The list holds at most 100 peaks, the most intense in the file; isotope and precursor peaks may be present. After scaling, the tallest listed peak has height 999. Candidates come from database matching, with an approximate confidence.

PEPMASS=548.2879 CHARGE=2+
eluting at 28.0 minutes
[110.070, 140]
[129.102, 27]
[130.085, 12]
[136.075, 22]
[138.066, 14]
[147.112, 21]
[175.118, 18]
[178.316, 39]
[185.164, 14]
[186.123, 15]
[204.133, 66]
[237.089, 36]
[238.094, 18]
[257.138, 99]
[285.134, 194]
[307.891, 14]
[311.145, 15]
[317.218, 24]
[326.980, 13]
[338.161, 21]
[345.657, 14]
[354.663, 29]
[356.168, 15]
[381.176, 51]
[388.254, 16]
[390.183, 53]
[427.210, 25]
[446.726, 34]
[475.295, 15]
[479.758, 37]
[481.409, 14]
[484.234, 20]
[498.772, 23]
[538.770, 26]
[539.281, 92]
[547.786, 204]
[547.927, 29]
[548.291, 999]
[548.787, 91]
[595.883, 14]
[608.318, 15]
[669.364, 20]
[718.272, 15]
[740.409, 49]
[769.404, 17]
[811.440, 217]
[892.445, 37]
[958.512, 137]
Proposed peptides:
  HFAAGHSALGK, probability 99%
Modified residues: none | Matched intensity: 83% | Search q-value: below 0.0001 | Observed mass: 1094.561 Da | Specificity: one end was not made by the enzyme
Labelled peaks:
ion	m/z
y1	147.112
y2	204.133
y3	317.218
y4	388.254
y5	475.295
y7	669.364
y8	740.409
y9	811.440
y10	958.512
y10^2+	479.758
b2	285.134
b3	356.168
b4	427.210
b5	484.234
b6^2+	311.145
b7^2+	354.663
b8^2+	390.183
b9	892.445
b9^2+	446.726
y1-H2O	129.102
y1-NH3	130.085
y2-H2O	186.123
b3-H2O	338.161
b7-H2O^2+	345.657
b8-H2O^2+	381.176
a2	257.138
p-H2O^2+	539.281
p^2+	548.291
immonium H	110.070
p^2+ M+1	548.787

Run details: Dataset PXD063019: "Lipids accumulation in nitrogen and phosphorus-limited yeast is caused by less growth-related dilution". Species in the dataset: Yarrowia lipolytica and Rhodotorula toruloides. Recorded for this sample: strain: IFO0880; material: cells; method: label-free data-dependent acquisition, Orbitrap Fusion Lumos. For digestion, trypsin was used. Fragmentation was carried out by HCD.